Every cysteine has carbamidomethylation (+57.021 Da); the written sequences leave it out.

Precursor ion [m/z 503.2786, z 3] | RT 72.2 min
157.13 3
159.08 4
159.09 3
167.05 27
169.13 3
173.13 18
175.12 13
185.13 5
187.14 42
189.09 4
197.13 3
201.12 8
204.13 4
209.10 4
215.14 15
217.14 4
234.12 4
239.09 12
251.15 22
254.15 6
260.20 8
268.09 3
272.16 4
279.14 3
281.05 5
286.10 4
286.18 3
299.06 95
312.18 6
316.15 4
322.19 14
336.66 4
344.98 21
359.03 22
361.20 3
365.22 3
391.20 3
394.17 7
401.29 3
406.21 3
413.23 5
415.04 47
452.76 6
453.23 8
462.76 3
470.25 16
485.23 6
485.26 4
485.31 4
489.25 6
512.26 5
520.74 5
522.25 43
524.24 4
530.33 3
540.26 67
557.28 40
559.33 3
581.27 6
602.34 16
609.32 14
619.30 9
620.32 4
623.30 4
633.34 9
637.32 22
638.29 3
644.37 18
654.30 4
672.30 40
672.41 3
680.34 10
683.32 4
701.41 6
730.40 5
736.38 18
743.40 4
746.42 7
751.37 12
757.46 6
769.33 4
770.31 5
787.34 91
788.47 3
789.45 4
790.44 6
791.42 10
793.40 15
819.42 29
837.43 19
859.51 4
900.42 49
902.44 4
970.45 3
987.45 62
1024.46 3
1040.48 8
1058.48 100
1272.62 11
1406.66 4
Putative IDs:
1. LHQSDVAINELIR (fairly high)
PTMs: none | Intensity explained: 7% | Cleavages seen: 8 of 12 | Precursor neutral mass: 1506.814 Da
Interpreted peaks:
175.12  y1
401.29  y3
530.33  y4
644.37  y5
757.46  y6
251.15  b2
581.27  b5
680.34  b6
751.37  b7
361.20  b3-18

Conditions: The digesting enzyme was trypsin. Spectra from Orbitrap Fusion Lumos.